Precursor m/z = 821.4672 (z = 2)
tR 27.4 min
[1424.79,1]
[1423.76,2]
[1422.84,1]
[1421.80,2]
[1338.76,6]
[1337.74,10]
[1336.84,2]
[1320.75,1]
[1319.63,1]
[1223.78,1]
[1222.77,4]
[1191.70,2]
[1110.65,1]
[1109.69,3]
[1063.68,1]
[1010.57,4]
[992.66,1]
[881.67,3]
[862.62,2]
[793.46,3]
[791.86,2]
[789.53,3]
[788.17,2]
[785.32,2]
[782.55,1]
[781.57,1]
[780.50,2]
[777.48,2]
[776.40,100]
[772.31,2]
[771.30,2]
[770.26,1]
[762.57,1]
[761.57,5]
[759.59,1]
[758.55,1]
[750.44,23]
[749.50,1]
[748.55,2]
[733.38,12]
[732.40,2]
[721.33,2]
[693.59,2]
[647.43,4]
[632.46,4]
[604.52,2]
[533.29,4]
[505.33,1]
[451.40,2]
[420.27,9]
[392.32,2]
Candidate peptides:
* [iTRAQ8plex]-DIVETSNQK[iTRAQ8plex] - 99%
Molecular formula: C56[13C]14H120N18[15N]2O24
Theoretical neutral mass: 1640.9195 Da
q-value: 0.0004
Protein match: Cap-specific mRNA (nucleoside-2'-O-)-methyltransferase 1 (Cmtr1, Q5U2Z5)
Residues: 114-122
Observed mass: 1640.920 Da
Fragment ions: 451.40 is y1 | 780.50 is y4 | 881.67 is y5 | 1010.57 is y6 | 1109.69 is y7 | 1222.77 is y8 | 420.27 is b1 | 533.29 is b2 | 632.46 is b3 | 761.57 is b4 | 862.62 is b5 | 1191.70 is b8 | 733.38 is a4 | 781.57 is y4 M+1 | 1110.65 is y7 M+1 | 1223.78 is y8 M+1

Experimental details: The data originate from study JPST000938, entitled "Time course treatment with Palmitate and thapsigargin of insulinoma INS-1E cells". Sample organism: Rattus rattus. Recorded for this sample: material: INS-1E insulinoma cells; strain: INS-1E. Digestion protease: trypsin. Instrument: LTQ Orbitrap Velos; fragmentation: CID. MS2 resolution: low (0.5 m/z tolerance).